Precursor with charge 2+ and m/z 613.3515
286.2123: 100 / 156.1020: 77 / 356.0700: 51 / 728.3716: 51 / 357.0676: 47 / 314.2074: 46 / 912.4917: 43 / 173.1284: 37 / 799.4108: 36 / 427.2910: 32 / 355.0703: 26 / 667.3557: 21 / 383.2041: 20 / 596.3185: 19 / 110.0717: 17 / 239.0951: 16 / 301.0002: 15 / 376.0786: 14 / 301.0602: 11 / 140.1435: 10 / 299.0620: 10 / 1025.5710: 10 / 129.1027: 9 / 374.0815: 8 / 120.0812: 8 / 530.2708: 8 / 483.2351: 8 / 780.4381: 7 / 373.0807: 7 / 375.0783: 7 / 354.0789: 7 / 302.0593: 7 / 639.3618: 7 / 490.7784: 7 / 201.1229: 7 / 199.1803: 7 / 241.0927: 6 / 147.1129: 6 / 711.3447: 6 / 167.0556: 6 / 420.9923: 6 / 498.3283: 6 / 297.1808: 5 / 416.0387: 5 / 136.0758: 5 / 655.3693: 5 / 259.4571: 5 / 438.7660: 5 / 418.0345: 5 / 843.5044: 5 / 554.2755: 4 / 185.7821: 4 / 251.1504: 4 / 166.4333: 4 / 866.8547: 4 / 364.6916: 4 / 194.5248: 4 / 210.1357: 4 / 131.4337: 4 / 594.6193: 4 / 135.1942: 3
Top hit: K[+72.0211]LIAPTFHLN
Certainty: highly likely
Runners-up: none close
Mods: lactylation on K1 | Chemical formula: C58H92N14O15 | Calculated mass: 1224.6867 Da | Error: +1.5 ppm | Intensity explained: 51% | Backbone bonds with an ion: 7 of 9 | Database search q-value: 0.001 | Observed mass: 1224.688 Da | Specificity: one end was not made by the enzyme
Assigned peaks:
  110.0717 immonium H
  120.0812 immonium F
  173.1284 a1
  251.1504 internal HL
  286.2123 a2
  297.1808 b2-NH3
  314.2074 b2
  364.6916 y6^2+
  383.2041 y3
  427.2910 b3
  483.2351 internal PTFH
  490.7784 b8^2+
  498.3283 b4
  530.2708 y4
  596.3185 internal PTFHL
  711.3447 y6-NH3
  728.3716 y6
  799.4108 y7
  843.5044 b7
  912.4917 y8
  1025.5710 y9

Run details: The biological source of the sample is Frankliniella sp. BIOUG14947-G11. Sample details: material: whole insect; extract: anti-lactyllysine immunoaffinity enrichment. The protease used was trypsin. Instrument = Q Exactive HF; fragmentation = HCD.